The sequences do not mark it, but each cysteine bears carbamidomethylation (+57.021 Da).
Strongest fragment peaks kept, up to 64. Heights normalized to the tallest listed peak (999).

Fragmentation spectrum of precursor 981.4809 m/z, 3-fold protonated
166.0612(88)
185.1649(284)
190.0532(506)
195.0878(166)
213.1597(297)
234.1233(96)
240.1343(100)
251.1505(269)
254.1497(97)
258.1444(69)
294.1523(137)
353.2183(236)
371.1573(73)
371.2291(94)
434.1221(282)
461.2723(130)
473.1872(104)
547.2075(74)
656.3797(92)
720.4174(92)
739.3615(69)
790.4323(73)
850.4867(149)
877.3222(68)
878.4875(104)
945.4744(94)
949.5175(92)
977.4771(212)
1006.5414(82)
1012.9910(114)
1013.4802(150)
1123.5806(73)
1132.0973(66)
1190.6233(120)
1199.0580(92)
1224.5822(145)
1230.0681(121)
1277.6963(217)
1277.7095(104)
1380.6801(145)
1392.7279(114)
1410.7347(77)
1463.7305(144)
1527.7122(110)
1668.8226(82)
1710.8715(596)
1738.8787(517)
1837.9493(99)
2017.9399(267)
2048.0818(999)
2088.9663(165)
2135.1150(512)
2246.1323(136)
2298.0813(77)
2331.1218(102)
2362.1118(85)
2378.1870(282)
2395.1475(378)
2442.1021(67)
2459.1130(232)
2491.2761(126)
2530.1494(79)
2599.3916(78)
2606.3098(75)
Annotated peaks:
| m/z | ion |
|---|---|
| 461.2723 | y4 |
| 739.3615 | y6 |
| 1224.5822 | y10 |
| 1380.6801 | y12 |
| 1527.7122 | y13 |
| 2017.9399 | y17 |
| 2088.9663 | y18 |
| 2459.1130 | y22 |
| 1230.0681 | y22^2 |
| 2530.1494 | y23 |
| 213.1597 | b2 |
| 2298.0813 | y21-CH4SO |
| 2442.1021 | y22-NH3 |
| 185.1649 | a2 |
| 371.1573 | PSAD internal |
Ranking:
1. VIISAPSADAPM(+15.99)FVM(+15.99)GVNQDKYDNSLK (90%)
Modifications: oxidation on M12 and oxidation on M15; Share of listed intensity explained: 21%; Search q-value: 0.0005

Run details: Sampled organism(s): Cricetulus griseus. Experimental condition: strain: CHO cells; material: cells; extract: membrane fraction. Cleavage enzyme: trypsin. Run on Q Exactive HF. Fragment peaks have been charge-reduced to 1+ wherever their charge could be determined.